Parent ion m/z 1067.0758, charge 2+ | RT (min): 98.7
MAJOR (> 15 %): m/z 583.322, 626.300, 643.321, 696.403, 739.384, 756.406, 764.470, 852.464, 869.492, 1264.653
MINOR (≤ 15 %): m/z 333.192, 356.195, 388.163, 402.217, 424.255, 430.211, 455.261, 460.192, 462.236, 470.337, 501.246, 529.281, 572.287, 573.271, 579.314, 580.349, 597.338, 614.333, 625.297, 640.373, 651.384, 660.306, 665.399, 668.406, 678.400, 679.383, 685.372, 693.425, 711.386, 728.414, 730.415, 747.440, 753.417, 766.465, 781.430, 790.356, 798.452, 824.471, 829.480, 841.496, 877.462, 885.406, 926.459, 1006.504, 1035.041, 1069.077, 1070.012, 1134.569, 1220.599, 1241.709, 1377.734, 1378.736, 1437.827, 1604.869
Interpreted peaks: [(333.192, "y2"), (388.163, "internal C[Propionamide]VN"), (402.217, "a4"), (430.211, "b4"), (462.236, "y3"), (501.246, "internal C[Propionamide]VNL"), (529.281, "b5"), (625.297, "y4"), (626.300, "b6-NH3"), (643.321, "b6"), (728.414, "a7"), (739.384, "b7-NH3"), (756.406, "b7"), (841.496, "a8"), (852.464, "y14++"), (869.492, "b8"), (926.459, "y7"), (1264.653, "y10"), (1377.734, "y11"), (1378.736, "b13-NH3"), (1604.869, "y13")]
Proposed sequence: LAAC[Propionamide]VNLIPQITSIYEWK 99%
Monoisotopic mass: 2132.1340 Da; Precursor error: +1.4 ppm; Bonds covered: 9 of 17; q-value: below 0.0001; Precursor neutral mass: 2132.137 Da; Order not shown by the fragments: L1-C4, P9-I11, T12-I14, W17-K18

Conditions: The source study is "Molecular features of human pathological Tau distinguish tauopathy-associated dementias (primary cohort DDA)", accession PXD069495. The sample analysed here came from Homo sapiens. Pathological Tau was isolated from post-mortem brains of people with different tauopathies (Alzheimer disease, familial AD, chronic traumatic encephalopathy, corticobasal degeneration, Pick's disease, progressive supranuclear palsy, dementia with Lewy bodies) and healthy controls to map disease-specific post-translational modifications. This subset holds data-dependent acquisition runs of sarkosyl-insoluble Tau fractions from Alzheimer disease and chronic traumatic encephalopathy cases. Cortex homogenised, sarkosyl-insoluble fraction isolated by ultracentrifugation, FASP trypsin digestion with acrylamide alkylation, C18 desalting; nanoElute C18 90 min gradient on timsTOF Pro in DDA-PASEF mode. Conditions of this sample: material: cerebral cortex; clinical group: chronic traumatic encephalopathy; extract: sarkosyl-insoluble fraction. Proteins were digested with trypsin. Instrument = timsTOF Pro.